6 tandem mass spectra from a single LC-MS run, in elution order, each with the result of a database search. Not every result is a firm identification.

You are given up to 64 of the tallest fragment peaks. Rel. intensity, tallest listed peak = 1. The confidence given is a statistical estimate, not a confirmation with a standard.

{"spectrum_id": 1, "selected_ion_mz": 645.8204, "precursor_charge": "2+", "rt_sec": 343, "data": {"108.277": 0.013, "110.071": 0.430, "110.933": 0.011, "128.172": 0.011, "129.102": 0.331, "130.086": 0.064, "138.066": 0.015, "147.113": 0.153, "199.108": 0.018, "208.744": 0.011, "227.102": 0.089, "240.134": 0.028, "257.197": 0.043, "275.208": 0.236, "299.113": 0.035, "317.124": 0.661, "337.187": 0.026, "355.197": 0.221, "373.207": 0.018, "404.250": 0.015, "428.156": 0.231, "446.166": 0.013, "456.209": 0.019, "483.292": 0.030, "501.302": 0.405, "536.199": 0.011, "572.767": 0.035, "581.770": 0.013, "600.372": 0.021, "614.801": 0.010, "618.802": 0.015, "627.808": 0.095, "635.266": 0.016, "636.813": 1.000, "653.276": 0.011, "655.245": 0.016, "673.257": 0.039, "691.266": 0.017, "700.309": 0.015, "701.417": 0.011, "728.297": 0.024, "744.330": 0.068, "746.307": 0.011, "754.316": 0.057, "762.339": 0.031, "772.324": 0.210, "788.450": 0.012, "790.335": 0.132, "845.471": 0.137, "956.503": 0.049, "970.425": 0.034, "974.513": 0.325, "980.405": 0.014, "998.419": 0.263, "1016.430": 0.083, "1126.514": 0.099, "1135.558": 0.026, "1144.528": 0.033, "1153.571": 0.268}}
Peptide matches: not identified

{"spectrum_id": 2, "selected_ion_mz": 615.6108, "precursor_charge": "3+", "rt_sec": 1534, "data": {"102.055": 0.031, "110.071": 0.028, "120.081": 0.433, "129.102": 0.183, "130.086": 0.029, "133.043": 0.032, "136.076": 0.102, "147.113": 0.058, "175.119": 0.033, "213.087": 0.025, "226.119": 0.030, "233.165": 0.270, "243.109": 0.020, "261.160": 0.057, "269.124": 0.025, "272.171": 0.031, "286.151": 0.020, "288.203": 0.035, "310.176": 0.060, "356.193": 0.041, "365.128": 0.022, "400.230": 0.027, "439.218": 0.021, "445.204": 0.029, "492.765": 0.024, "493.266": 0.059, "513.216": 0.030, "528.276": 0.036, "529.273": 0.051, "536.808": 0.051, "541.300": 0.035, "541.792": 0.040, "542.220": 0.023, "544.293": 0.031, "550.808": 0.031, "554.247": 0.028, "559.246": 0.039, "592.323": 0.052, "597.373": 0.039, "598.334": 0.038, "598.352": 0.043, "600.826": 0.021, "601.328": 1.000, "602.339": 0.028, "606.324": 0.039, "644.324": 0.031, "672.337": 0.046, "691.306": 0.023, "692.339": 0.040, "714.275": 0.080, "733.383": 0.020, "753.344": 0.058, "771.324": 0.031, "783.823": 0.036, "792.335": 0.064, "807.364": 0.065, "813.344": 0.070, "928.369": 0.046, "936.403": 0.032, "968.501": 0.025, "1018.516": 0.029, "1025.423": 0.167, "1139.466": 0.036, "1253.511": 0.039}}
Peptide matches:
- FLSDKNNPDVC[+57.0215]DEYK with an M+1 precursor | confident
Chemical formula: C79H118N20O29S; Backbone bonds with an ion: 12 of 14; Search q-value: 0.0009
Peaks accounted for:
102.055 → E immonium
120.081 → F immonium
129.102 → y1-H2O
130.086 → y1-NH3
133.043 → C(cam) immonium
136.076 → Y immonium
147.113 → y1
233.165 → a2
261.160 → b2
310.176 → y2
439.218 → y3
445.204 → b4-H2O
513.216 → y8++
554.247 → y4
691.306 → y11++
714.275 → y5
783.823 → y13-NH3++
792.335 → y13++
813.344 → y6
928.369 → y7
1025.423 → y8
1139.466 → y9
1253.511 → y10

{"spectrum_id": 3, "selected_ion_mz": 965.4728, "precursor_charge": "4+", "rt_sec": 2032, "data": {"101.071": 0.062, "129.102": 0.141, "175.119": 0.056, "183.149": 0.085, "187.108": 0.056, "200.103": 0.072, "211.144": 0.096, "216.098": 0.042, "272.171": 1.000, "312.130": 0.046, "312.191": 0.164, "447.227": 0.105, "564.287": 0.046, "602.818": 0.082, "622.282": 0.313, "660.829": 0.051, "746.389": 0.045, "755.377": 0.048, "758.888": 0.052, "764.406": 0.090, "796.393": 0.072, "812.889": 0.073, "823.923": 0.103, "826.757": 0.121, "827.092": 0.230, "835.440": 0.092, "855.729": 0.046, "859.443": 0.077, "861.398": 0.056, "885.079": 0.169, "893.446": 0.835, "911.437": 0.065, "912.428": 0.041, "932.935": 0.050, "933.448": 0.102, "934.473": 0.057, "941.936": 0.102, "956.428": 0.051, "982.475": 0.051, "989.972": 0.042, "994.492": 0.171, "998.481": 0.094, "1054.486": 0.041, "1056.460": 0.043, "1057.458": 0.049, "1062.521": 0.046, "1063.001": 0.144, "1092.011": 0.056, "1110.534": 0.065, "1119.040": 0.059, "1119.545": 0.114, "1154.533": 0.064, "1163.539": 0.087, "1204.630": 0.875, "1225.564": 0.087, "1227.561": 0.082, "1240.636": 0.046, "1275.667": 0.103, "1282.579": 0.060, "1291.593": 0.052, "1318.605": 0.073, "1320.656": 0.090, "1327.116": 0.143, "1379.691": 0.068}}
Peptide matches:
- AQINHSIAM[+15.9949]QN[+0.9840]GKVDGSNLEGGSQQAPLTPPNTPDPR with an M+2 precursor | fairly confident
Chemical formula: C160H258N50O59S; Backbone bonds with an ion: 22 of 36
Peaks accounted for:
101.071 → Q immonium
175.119 → y1
183.149 → int PL-CO
200.103 → b2
211.144 → int PL
216.098 → int SQ
272.171 → y2
312.191 → int PLT
447.227 → y8++
564.287 → b5
602.818 → y11++
622.282 → int PPNTPD
746.389 → b7-H2O
755.377 → b14++
764.406 → b7
796.393 → y7
812.889 → b15++
835.440 → b8
861.398 → b25+++
885.079 → b26+++
893.446 → y8
932.935 → b18-H2O++
941.936 → b18++
982.475 → b9
989.972 → b19-NH3++
994.492 → y9
998.481 → b19++
1054.486 → b20-NH3++
1063.001 → b20++
1110.534 → b10
1154.533 → b23-H2O++
1163.539 → b23++
1204.630 → y11
1225.564 → b11
1227.561 → b24++
1275.667 → y12
1282.579 → b12
1291.593 → b25++
1318.605 → b26-NH3++
1327.116 → b26++

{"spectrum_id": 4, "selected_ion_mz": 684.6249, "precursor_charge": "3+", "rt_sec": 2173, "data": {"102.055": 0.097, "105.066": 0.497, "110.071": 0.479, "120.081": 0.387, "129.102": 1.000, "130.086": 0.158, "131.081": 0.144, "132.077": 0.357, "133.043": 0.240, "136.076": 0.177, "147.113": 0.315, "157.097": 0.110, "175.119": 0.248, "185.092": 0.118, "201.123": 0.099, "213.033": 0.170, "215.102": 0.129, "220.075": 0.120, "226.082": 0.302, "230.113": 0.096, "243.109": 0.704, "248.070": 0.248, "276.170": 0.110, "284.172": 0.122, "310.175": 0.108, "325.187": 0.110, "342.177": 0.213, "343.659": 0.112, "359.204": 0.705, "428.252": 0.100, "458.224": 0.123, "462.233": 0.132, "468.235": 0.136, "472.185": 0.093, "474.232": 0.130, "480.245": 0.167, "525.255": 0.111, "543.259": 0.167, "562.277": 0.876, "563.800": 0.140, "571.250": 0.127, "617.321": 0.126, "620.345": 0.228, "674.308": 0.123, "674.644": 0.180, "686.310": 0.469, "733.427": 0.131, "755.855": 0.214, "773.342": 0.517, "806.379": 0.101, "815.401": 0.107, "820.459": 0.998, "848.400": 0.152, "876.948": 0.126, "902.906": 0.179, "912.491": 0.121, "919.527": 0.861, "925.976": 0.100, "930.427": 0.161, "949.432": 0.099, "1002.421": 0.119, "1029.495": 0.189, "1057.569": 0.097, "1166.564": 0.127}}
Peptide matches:
- SC[+57.0215]C[+57.0215]DYSLHVDISEW[+15.9949]HK | tentative
Peaks accounted for:
102.055 → E immonium
110.071 → H immonium
129.102 → y1-H2O
130.086 → y1-NH3
133.043 → C(cam) immonium
136.076 → Y immonium
147.113 → y1
220.075 → a2
248.070 → b2
284.172 → y2
468.235 → y3-H2O
815.401 → y6
902.906 → y14++
930.427 → y7
1029.495 → y8
1166.564 → y9

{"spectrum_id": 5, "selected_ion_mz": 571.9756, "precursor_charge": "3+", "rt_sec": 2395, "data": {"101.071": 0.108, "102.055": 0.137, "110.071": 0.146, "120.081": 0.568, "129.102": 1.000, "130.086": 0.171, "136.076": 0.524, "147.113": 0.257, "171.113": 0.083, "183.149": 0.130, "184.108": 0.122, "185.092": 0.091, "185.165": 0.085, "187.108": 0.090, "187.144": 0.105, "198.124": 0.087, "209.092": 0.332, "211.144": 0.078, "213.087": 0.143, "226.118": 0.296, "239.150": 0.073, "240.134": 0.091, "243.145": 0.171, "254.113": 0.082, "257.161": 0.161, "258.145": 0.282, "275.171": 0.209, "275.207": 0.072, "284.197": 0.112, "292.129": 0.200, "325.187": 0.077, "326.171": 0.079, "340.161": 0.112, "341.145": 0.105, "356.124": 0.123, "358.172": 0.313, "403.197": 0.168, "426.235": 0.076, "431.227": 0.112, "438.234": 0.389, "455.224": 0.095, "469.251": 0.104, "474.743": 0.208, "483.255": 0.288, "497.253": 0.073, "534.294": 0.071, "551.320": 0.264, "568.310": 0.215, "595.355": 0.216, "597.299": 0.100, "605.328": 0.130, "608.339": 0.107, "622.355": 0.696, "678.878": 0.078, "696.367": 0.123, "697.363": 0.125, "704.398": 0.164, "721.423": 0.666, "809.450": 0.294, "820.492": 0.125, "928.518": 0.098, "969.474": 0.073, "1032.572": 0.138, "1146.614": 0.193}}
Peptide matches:
- NKDPLNET[-18.0106]VVALYQK | leaning
- NKDPLNE[-18.0106]TVVALYQK | doubtful
Peaks accounted for for the first candidate:
101.071 → Q immonium
102.055 → E immonium
129.102 → y1-H2O
130.086 → y1-NH3
136.076 → Y immonium
147.113 → y1
171.113 → int VA
183.149 → int PL-CO
185.092 → int DP-CO
211.144 → int PL
213.087 → int DP
226.118 → b2-NH3
243.145 → b2
257.161 → y2-H2O
258.145 → y2-NH3
275.171 → y2
284.197 → int VAL
292.129 → int YQ
325.187 → int PLN
326.171 → int DPL
340.161 → b3-H2O
341.145 → b3-NH3
358.172 → b3
438.234 → y3
455.224 → b4
497.253 → b9++
534.294 → y4-NH3
551.320 → y4
568.310 → b5
605.328 → y5-NH3
622.355 → y5
678.878 → y12++
704.398 → y6-NH3
721.423 → y6
820.492 → y7
1032.572 → y9
1146.614 → y10

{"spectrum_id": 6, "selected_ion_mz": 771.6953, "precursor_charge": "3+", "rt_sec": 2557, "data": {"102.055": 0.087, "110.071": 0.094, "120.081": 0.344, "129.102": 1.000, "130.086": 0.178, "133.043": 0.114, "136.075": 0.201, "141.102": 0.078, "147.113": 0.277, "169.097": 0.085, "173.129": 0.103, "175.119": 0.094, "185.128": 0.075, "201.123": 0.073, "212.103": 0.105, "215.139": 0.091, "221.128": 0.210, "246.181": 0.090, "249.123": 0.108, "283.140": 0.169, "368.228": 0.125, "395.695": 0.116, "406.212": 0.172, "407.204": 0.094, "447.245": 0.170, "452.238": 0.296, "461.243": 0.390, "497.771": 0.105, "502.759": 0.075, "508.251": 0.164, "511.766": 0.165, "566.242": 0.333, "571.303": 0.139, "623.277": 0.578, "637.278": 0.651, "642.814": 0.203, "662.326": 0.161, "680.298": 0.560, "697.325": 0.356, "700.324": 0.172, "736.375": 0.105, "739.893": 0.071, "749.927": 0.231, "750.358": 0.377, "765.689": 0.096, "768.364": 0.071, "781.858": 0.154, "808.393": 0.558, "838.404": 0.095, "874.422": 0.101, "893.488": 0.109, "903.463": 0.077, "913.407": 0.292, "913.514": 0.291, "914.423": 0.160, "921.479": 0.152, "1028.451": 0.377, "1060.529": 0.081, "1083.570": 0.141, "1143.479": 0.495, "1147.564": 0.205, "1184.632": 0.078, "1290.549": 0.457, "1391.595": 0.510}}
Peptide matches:
- RYSTN[+0.9840]GKITFDDYIAC[+57.0215]C[+57.0215]VK with an M+1 precursor | fairly confident
Chemical formula: C100H154N26O33S2; Backbone bonds with an ion: 16 of 18
Peaks accounted for:
120.081 → F immonium
129.102 → y1-H2O
130.086 → y1-NH3
133.043 → C(cam) immonium
136.075 → Y immonium
147.113 → y1
185.128 → int IA
215.139 → int IT
221.128 → int TF-CO
246.181 → y2
249.123 → int TF
395.695 → b7-H2O++
406.212 → y3
407.204 → b3
452.238 → b8-H2O++
461.243 → b8++
502.759 → b9-H2O++
508.251 → b4
511.766 → b9++
566.242 → y4
623.277 → b5
637.278 → y5
642.814 → b11++
680.298 → b6
700.324 → b12++
750.358 → y6
765.689 → precursor-NH3+++
781.858 → b13++
808.393 → b7
838.404 → b14++
893.488 → a8
903.463 → b8-H2O
921.479 → b8
1028.451 → y8
1143.479 → y9
1290.549 → y10
1391.595 → y11

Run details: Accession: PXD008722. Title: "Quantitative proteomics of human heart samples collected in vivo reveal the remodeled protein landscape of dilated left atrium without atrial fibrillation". This one is from Homo sapiens. Sample details: material: right atrium biopsy; clinical group: mitral valve regurgitation; fraction: 9. The protein sample was treated with trypsin for digestion. Measured on Q Exactive (HCD).